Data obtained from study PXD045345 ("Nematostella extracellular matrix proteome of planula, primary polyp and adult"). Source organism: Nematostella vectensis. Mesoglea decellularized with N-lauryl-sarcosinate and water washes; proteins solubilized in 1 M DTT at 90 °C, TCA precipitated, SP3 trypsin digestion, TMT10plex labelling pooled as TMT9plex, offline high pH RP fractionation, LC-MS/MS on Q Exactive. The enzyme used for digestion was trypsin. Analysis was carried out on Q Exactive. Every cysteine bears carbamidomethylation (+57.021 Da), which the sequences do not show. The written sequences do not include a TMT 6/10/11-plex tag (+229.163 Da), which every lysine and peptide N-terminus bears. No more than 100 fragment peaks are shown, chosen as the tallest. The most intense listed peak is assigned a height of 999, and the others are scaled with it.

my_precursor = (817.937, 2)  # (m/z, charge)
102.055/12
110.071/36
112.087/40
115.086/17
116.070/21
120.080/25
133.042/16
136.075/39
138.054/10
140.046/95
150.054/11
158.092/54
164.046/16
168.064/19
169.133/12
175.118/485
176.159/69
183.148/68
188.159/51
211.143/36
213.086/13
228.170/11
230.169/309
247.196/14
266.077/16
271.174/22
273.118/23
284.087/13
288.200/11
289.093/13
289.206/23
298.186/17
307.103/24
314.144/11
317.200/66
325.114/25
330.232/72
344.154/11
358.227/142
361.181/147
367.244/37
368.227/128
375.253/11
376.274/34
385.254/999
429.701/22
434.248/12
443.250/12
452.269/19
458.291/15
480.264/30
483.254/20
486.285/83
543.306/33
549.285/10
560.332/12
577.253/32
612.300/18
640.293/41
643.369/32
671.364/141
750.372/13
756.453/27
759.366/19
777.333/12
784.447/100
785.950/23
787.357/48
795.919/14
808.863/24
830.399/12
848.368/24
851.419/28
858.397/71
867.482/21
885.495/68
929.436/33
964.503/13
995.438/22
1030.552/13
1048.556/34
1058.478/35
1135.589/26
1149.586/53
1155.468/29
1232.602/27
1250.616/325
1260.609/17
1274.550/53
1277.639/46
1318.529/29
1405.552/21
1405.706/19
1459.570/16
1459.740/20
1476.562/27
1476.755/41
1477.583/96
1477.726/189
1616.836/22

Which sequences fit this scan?
1. QQGQITYSDPIR (0.99)

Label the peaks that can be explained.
[(385.25, "y3"), (175.12, "y1"), (1250.62, "b9"), (230.17, "whole tag"), (358.23, "b1"), (671.36, "b4"), (368.23, "y3-NH3"), (784.45, "b5"), (486.29, "b2"), (330.23, "a1"), (885.50, "b6"), (183.15, "int PI-CO"), (158.09, "y1-NH3"), (1149.59, "y10"), (1277.64, "y11"), (112.09, "imm R-NH3"), (136.08, "imm Y"), (367.24, "y3-H2O"), (211.14, "int PI"), (1048.56, "b7"), (543.31, "b3"), (643.37, "a4"), (851.42, "y7"), (1232.60, "b9-H2O"), (756.45, "a5"), (1135.59, "b8"), (271.17, "y2-NH3"), (867.48, "b6-H2O"), (483.25, "y4-NH3"), (1260.61, "y11-NH3"), (458.29, "a2"), (750.37, "y6"), (213.09, "int DP"), (1030.55, "b7-H2O"), (964.50, "y8"), (314.14, "int QGQ"), (288.20, "y2")]

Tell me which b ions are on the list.
b1, b2, b3, b4, b5, b6, b7, b8 and b9.

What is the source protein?
Phosphatidylethanolamine-binding protein 1 (NEMVEDRAFT_v1g127212, A7SQ87), residues 81 to 92.

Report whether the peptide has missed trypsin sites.
No.